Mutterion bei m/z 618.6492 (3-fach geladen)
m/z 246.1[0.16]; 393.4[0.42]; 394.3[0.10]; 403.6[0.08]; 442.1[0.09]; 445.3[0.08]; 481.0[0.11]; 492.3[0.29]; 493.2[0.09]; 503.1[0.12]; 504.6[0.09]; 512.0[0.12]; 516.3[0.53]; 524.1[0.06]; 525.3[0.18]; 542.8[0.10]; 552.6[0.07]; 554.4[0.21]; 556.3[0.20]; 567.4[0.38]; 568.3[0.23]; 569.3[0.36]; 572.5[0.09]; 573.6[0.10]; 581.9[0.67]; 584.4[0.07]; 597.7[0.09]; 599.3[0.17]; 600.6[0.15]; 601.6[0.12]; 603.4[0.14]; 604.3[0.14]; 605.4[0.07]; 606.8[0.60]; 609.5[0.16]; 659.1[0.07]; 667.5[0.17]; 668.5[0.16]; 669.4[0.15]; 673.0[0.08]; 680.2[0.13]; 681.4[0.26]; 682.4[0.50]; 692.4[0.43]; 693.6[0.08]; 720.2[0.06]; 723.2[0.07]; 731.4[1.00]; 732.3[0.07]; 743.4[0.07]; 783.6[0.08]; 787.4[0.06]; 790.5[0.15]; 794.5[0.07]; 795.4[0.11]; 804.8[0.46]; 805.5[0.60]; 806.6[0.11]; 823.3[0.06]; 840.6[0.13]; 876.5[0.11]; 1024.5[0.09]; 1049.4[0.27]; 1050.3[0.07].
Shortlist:
1) AVC(+71.04)M(+15.99)IANSTAIAEVFAR: 55%
2) something unlisted: 45%
Peaks accounted for:
ion	m/z
y2 +AR	246.1
y3 +F	393.4
y6 +AEV	692.4
y7 +I	805.5
y7^2	403.6
y8 +A	876.5
b7	790.5
b10 +STA	1049.4
b10^2	525.3
b11^2 +I	581.9
b14^2 +AEV	731.4
b15^2 +F	804.8
b16^2 +A	840.6
y5-18	603.4
y5-17	604.3
y7-18	787.4
b10-18^2	516.3
y4 or b4	492.3
y3 isotope	394.3
y7 isotope	806.6
b10 isotope	1050.3

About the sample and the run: This one is from Trypanosoma brucei. Recorded for this sample: material: cell lysate; treatment: affinity pull-down with TbUMSBP2 bait; extract: high-salt eluate, SDS-PAGE gel band, tryptic digest. Peptides were generated by digestion with trypsin. How were the spectra acquired? On LTQ Orbitrap, using CID. Fragment tolerance: 0.5 m/z.